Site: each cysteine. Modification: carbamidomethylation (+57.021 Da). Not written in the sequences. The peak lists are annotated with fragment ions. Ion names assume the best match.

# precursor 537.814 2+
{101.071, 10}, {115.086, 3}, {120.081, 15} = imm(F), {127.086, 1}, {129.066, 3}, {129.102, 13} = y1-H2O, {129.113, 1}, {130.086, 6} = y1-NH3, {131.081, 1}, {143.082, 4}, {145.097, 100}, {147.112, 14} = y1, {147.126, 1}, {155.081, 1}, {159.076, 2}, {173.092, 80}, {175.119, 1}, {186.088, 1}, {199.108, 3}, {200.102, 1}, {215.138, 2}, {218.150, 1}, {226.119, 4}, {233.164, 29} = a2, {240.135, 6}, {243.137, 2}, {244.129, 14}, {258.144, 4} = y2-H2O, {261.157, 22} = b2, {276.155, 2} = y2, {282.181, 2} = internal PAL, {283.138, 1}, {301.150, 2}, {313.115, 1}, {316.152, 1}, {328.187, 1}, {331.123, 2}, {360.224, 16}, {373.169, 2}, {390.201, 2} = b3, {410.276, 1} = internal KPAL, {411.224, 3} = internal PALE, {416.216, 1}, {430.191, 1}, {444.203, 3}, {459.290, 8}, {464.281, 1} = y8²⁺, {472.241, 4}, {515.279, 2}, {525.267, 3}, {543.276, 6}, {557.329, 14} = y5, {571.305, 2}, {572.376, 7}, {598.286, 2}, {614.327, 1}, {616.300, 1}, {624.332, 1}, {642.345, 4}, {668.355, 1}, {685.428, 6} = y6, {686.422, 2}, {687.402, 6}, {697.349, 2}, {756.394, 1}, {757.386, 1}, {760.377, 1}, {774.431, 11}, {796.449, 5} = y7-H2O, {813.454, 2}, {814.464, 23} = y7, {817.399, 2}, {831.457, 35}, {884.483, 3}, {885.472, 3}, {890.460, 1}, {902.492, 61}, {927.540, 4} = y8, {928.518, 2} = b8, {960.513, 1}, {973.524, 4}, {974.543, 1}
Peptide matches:
* FIEKPALEK	99%
Formula: C51H83N11O14
Calculated mass: 1073.6121 Da
Backbone bonds with an ion: 6 of 8
Probably mixed in: TAAGSDLVVNK [z=2] - b2 173.092, b3 244.129, b4 301.150, y3 360.224, y4 459.290, y5 572.376, y6 687.402, y7 774.431, y8 831.457, y9 902.492, y10 973.524

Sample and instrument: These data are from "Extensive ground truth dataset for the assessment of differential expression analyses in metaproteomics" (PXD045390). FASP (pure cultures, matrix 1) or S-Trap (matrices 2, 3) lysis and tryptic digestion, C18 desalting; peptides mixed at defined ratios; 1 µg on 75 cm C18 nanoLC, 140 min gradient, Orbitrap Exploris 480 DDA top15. Enzymatic digestion was performed using trypsin. MS2 spectra: HCD, acquired on Orbitrap Exploris 480.